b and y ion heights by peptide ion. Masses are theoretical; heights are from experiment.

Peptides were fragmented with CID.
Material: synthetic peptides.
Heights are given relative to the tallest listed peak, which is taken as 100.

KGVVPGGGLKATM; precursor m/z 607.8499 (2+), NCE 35
186.124;1 "b2"
251.106;3 "y2"
285.192;11 "b3"
322.143;1 "y3"
326.692;1 "b8 2+"
339.186;3 "y7 2+"
367.697;3 "y8 2+"
383.235;1 "b9 2+"
384.261;64 "b4"
416.223;2 "y9 2+"
447.282;3 "b10 2+"
450.238;4 "y4"
465.758;2 "y10 2+"
481.313;3 "b5"
482.801;31 "b11 2+"
515.292;3 "y11 2+"
533.324;41 "b12 2+"
538.335;1 "b6"
543.802;2 "y12 2+"
563.322;6 "y5"
595.356;2 "b7"
652.378;2 "b8"
677.365;2 "y7"
734.387;4 "y8"
765.462;18 "b9"
831.439;100 "y9"
893.557;16 "b10"
930.508;8 "y10"
964.594;7 "b11"
1029.576;2 "y11"
1065.641;7 "b12"
1086.598;11 "y12"

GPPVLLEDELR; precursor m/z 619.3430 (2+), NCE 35
252.134;8 "b3"
288.203;11 "y2"
351.203;18 "b4"
417.246;9 "y3"
464.287;55 "b5"
532.273;33 "y4"
542.306;33 "y9 2+"
577.371;53 "b6"
590.832;8 "y10 2+"
661.315;75 "y5"
706.413;19 "b7"
774.399;100 "y6"
821.440;6 "b8"
887.483;59 "y7"
950.483;7 "b9"
986.552;14 "y8"
1063.567;8 "b10"
1083.604;72 "y9"

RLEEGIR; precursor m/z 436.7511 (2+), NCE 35
175.119;63 "y1"
270.192;9 "b2"
288.203;5 "y2"
345.224;100 "y3"
358.701;7 "y6 2+"
399.235;58 "b3"
474.267;56 "y4"
528.278;77 "b4"
585.299;40 "b5"
603.310;26 "y5"
698.383;91 "b6"
716.394;42 "y6"

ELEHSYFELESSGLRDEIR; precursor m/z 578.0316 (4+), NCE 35
243.134;3 "b2"
267.824;1 "y6 3+"
288.203;13 "y2"
315.842;2 "y8 3+"
344.690;4 "y5 2+"
372.177;2 "b3"
380.169;1 "b6 2+"
387.867;3 "y10 3+"
401.233;2 "y6 2+"
417.246;3 "y3"
425.561;40 "y11 3+"
429.743;18 "y7 2+"
453.703;5 "b7 2+"
468.576;5 "y12 3+"
473.259;15 "y8 2+"
509.235;29 "b4"
516.775;95 "y9 2+"
518.225;34 "b8 2+"
532.273;5 "y4"
571.953;21 "y14 3+"
581.297;2 "y10 2+"
596.267;1 "b5"
600.964;4 "y15 3+"
631.627;4 "b16 3+"
637.839;100 "y11 2+"
639.288;26 "b10 2+"
646.650;2 "y16 3+"
674.641;18 "b17 3+"
682.804;5 "b11 2+"
688.374;2 "y5"
689.664;9 "y17 3+"
702.360;45 "y12 2+"
712.336;3 "b18 3+"
726.320;1 "b12 2+"
727.359;4 "y18 3+"
754.831;1 "b13 2+"
759.331;21 "b6"
775.894;13 "y13 2+"
801.458;3 "y6"
857.426;2 "y14 2+"
858.479;1 "y7"
889.423;8 "b15 2+"
906.399;3 "b7"
945.511;3 "y8"
1035.442;4 "b8"

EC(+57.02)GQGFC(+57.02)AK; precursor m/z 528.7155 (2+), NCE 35
218.150;12 "y2"
290.081;5 "b2"
347.102;2 "b3"
355.668;2 "y6 2+"
378.181;62 "y3"
384.179;3 "y7 2+"
464.194;3 "y8 2+"
475.161;3 "b4"
582.270;100 "y5"
679.250;2 "b6"
710.329;9 "y6"
767.350;35 "y7"
910.318;2 "b8"

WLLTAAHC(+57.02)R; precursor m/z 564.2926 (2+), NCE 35
175.119;2 "y1"
272.126;43 "y4 2+"
300.171;43 "b2"
307.645;2 "y5 2+"
335.150;25 "y2"
358.169;5 "y6 2+"
413.255;15 "b3"
414.711;65 "y7 2+"
471.253;17 "y8 2+"
472.209;32 "y3"
514.302;7 "b4"
543.246;42 "y4"
585.340;5 "b5"
614.283;40 "y5"
656.377;4 "b6"
715.330;79 "y6"
793.436;14 "b7"
828.414;100 "y7"
941.499;4 "y8"
953.466;6 "b8"